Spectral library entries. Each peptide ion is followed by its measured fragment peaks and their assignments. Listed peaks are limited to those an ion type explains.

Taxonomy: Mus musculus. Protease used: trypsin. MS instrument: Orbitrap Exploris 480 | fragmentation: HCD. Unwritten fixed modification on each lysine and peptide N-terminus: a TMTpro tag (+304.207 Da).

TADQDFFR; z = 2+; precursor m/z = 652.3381
120.082 52 immonium F
157.109 3 y(1)-H2O
158.094 12 y(1)-NH3
175.120 51 y(1)
235.110 2 int(DF-CO)
244.094 10 int(DQ)
263.105 2 int(DF)
267.151 7 int(FF-CO)
295.145 2 int(FF)
305.163 16 y(2)-NH3
305.217 3 cleaved tag
322.190 8 y(2)
359.122 4 int(DQD)
378.270 2 a(1)
406.264 11 b(1)
430.160 7 int(ADQD)
452.232 6 y(3)-NH3
469.259 100 y(3)
477.303 9 b(2)
567.260 5 y(4)-NH3
574.320 2 b(3)-H2O
584.286 9 y(4)
592.331 28 b(3)
694.335 5 y(5)-H2O
695.317 11 y(5)-NH3
712.346 91 y(5)
720.390 5 b(4)
809.364 3 y(6)-H2O
810.347 3 y(6)-NH3
827.374 6 y(6)
835.418 46 b(5)
898.413 10 y(7)
954.494 6 a(6)
982.488 7 b(6)
Assignment confidence: 99%

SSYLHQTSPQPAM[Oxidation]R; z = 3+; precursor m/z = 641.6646
136.076 16 immonium Y
158.093 3 y(1)-NH3
175.120 15 y(1)
258.158 2 y(2)-CH4SO
305.217 4 cleaved tag
392.249 6 b(1)
414.201 2 int(QTSP)
426.249 21 y(4)-CH4SO
446.749 16 b(5)++
461.271 6 b(2)-H2O
473.220 3 y(4)-NH3
479.281 21 b(2)
490.247 9 y(4)
510.779 17 b(6)++
552.298 4 b(7)-H2O++
554.307 2 y(5)-CH4SO
561.304 4 b(7)++
595.814 4 b(8)-H2O++
604.821 3 b(8)++
605.321 4 b(8)++ isotope
614.352 21 a(3)
624.336 10 b(3)-H2O
651.361 44 y(6)-CH4SO
715.360 15 y(6)
727.436 18 a(4)
738.393 29 y(7)-CH4SO
755.431 100 b(4)
802.390 6 y(7)
839.442 53 y(8)-CH4SO
864.497 5 a(5)
892.491 11 b(5)
903.440 8 y(8)
904.443 9 y(8) isotope
967.501 40 y(9)-CH4SO
1031.500 7 y(9)
1104.560 13 y(10)-CH4SO
1105.562 13 y(10)-CH4SO isotope
Assignment confidence: 99%

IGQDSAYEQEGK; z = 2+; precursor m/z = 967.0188
305.216 94 cleaved tag
390.306 45 a(1)
418.301 100 b(1)
451.323 64 y(1)
475.324 25 b(2)
508.345 79 y(2)
603.383 17 b(3)
637.390 41 y(3)
718.410 84 b(4)
747.437 11 y(4)-H2O
765.449 37 y(4)
805.443 31 b(5)
848.487 23 a(6)
876.482 79 b(6)
894.492 47 y(5)
958.508 10 precursor-NH3++
959.009 17 precursor-NH3++ isotope
1011.551 16 a(7)
1039.544 51 b(7)
1057.558 41 y(6)
1128.588 12 y(7)
1168.593 42 b(8)
1197.613 11 y(8)-H2O
1215.623 43 y(8)
1296.648 29 b(9)
1330.655 21 y(9)
1425.693 31 b(10)
1441.689 11 y(10)-NH3
1482.714 13 b(11)
1515.732 46 y(11)
Assignment confidence: 99%

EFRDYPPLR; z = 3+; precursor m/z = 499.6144
120.081 21 immonium F
136.076 37 immonium Y
157.109 5 y(1)-H2O
158.093 15 y(1)-NH3
175.120 100 y(1)
183.150 5 int(PL-CO)
211.145 4 int(PL)
233.130 3 int(YP-CO)
241.659 5 y(4)++
261.125 3 int(YP)
271.178 4 y(2)-NH3
305.215 9 cleaved tag
308.198 3 int(PPL)
368.232 12 y(3)-NH3
385.258 15 y(3)
406.265 5 a(1)
419.205 6 int(FRD)
426.733 29 b(4)++
434.259 27 b(1)
464.300 3 y(4)-H2O
465.284 14 y(4)-NH3
482.311 54 y(4)
508.266 30 b(5)++
508.767 35 b(5)++ isotope
532.292 16 y(8)++
556.793 5 b(6)++
581.330 6 b(2)
582.271 6 int(FRDY)
605.319 3 b(7)++
628.346 3 y(5)-NH3
645.375 56 y(5)
760.402 11 y(6)
835.432 13 b(4)-NH3
899.478 5 y(7)-NH3
900.482 5 y(7)-NH3 isotope
1046.548 4 y(8)-NH3
Assignment confidence: 99%